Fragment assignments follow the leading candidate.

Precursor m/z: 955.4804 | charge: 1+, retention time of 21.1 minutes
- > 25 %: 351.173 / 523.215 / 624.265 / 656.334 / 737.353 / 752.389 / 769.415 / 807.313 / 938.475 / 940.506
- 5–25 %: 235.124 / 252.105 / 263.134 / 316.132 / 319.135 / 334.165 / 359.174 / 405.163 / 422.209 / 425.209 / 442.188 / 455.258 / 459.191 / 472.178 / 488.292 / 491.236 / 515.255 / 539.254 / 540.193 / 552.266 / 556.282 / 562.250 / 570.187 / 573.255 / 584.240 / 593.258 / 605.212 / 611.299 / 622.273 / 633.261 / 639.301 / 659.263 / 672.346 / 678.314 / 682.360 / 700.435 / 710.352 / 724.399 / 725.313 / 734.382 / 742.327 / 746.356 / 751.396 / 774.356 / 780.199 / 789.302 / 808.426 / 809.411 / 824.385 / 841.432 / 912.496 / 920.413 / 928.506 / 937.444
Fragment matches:
ion	m/z
b_6	624.265
b_7	737.353
b_3	351.173
y_8	841.432
b_4	422.209
b_8	824.385
b_2	252.105
b_5-H2O	491.236
Candidates: {"NHVASDISL": "99%"}
Intensity explained: 18% | Bond coverage: 7 of 8 | Species: Homo sapiens

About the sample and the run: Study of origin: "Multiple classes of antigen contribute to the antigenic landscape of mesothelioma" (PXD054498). Biological source: Homo sapiens. These are peptides measured without any protease digest. Data were collected on Bruker Daltonics timsTOF series.